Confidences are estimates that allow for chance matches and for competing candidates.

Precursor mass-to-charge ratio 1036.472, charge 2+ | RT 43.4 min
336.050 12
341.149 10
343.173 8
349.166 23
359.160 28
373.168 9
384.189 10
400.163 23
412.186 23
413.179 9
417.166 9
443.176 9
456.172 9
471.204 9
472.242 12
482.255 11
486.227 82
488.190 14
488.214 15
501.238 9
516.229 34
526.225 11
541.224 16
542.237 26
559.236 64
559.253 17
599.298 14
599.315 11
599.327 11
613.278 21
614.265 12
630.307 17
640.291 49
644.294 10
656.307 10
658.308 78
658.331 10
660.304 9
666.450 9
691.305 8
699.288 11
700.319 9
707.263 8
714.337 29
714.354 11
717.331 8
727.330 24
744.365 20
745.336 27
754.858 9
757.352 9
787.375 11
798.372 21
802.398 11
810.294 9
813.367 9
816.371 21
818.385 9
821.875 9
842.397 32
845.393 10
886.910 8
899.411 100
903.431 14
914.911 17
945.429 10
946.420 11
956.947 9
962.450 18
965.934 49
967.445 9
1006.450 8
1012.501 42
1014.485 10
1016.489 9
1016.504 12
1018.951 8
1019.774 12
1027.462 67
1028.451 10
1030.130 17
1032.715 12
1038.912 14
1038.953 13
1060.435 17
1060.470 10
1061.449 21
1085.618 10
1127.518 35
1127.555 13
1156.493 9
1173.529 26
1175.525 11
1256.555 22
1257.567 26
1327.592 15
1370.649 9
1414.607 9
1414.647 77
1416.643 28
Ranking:
- AATGEEVSAEDLGGADLHC(pam)R | 99%
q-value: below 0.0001; From protein: Methylcrotonoyl-CoA carboxylase beta chain, mitochondrial (MCCC2, Q9HCC0); Residues: 249-268; Observed mass: 2070.929 Da
Labelled peaks: 899.411: y8; 486.227: y3; 658.308: b7; 1414.647: y13; 1027.462: prec-18^2+; 559.236: b6; 640.291: b7-18; 1012.501: y9; 1127.518: y10; 842.397: y7; 714.337: y5; 745.336: b8; 1257.567: y11 M+1; 1173.529: b12; 727.330: b8-18; 349.166: y2; 412.186: b5-18; 1256.555: y11; 816.371: b9; 798.372: b9-18; 630.307: a7; 914.911: y17^2+; 1060.435: b11; 541.224: b6-18; 1327.592: y12; 599.315: y4; 945.429: b10; 821.875: y15^2+; 757.352: y14^2+; 813.367: y15-17^2+

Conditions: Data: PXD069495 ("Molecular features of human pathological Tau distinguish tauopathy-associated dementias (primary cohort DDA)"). The biological source of the sample is Homo sapiens. The enzyme used for digestion was trypsin. The mass spectrometer used for acquisition was timsTOF Pro.